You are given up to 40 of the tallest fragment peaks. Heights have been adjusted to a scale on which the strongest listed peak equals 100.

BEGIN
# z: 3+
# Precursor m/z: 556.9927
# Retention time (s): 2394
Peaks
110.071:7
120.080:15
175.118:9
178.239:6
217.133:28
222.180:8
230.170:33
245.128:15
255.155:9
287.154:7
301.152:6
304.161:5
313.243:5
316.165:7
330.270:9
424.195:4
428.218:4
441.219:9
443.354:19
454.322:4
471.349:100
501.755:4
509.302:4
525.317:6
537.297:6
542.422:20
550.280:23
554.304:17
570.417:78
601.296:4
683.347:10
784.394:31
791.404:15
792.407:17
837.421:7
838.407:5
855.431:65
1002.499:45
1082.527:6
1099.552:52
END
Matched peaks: immonium H at 110.071 | immonium F at 120.080 | y(1) at 175.118 | internal PF-CO at 217.133 | whole tag at 230.170 | internal PF at 245.128 | y(2) at 304.161 | internal PFA at 316.165 | a(1) at 330.270 | y(3)-NH3 at 424.195 | y(7)++ at 428.218 | y(3) at 441.219 | a(2) at 443.354 | b(2)-NH3 at 454.322 | b(2) at 471.349 | y(8)++ at 501.755 | a(3) at 542.422 | y(9)++ at 550.280 | y(4) at 554.304 | b(3) at 570.417 | y(5) at 683.347 | y(6) at 784.394 | y(7)-H2O at 837.421 | y(7)-NH3 at 838.407 | y(7) at 855.431 | y(8) at 1002.499 | y(9)-NH3 at 1082.527 | y(9) at 1099.552
Best candidate: K(tmt)LVPFATELHER
ID confidence: moderate
Competing matches: (tmt)-KLVPFATELHER [very low]
These differ only in where the modification sits.
Species: Felis catus | Measured neutral mass: 1667.956 Da

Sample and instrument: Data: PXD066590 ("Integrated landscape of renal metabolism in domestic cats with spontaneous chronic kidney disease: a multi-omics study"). The sample was obtained from Felis catus. Sample details: material: kidney medulla. Digestion enzyme: trypsin. Analysis was carried out on Orbitrap Fusion Lumos.